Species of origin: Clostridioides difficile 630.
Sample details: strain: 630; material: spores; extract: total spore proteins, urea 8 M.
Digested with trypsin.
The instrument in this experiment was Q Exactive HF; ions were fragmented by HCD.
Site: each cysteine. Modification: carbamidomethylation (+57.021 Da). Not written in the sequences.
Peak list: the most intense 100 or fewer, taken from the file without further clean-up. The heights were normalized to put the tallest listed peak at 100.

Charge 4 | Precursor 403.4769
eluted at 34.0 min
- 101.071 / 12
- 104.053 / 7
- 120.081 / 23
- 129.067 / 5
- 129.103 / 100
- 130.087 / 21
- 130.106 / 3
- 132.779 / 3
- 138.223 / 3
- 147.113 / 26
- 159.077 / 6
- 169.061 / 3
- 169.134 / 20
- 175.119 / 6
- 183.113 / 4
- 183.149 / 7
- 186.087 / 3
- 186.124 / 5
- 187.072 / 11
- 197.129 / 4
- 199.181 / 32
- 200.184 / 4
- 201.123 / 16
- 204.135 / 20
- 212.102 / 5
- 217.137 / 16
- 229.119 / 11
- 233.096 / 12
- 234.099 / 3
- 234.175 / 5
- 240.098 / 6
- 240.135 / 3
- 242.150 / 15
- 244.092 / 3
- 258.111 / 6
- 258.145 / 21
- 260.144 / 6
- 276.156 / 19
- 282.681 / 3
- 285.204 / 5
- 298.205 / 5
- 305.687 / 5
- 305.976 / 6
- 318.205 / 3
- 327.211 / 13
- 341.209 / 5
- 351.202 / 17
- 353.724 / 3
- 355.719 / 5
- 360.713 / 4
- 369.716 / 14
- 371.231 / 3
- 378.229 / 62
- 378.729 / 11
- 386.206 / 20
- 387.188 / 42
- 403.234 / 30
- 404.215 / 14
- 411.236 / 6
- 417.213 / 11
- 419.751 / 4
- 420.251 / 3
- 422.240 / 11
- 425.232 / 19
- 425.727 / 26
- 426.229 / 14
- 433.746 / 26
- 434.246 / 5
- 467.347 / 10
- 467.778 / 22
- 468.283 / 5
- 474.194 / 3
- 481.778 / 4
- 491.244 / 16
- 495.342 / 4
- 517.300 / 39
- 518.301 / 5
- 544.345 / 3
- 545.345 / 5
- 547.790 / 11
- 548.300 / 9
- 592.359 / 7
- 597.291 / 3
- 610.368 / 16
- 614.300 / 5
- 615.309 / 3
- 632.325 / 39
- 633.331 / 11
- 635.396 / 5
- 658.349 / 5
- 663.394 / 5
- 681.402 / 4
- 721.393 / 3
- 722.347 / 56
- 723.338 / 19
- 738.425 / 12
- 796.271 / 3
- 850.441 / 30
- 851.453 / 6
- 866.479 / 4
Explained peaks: 129.103 y1-H2O, 387.188 y3-NH3, 517.300 y4, 632.325 y5, 147.113 y1, 433.746 b8^2+, 130.087 y1-NH3, 258.145 y2-H2O, 386.206 y3-H2O, 276.156 y2, 425.232 b8-NH3^2+, 610.368 b5, 369.716 b7^2+, 101.071 imm(Q), 738.425 b7, 633.331 y5 13C, 467.347 a4, 592.359 b5-H2O, 518.301 y4 13C, 341.209 b6^2+, 663.394 b6-H2O, 285.204 b2, 434.246 b8^2+ 13C, 305.687 b5^2+, 866.479 b8, 360.713 b7-H2O^2+, 495.342 b4, 681.402 b6, 481.778 b9-NH3^2+, 721.393 b7-NH3, 130.106 y1-H2O 13C, 244.092 internal DAG
Interpretation: RKPIDAGQLDLQEK, probability 99%
Modified residues: none | Monoisotopic mass: 1609.8788 Da | Error: -0.2 ppm | Bond coverage: 10 of 13 | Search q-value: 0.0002 | Protein's organism: Clostridioides difficile | Order not fixed by the main ion series: R1-K2, P3-I4, L11-Q12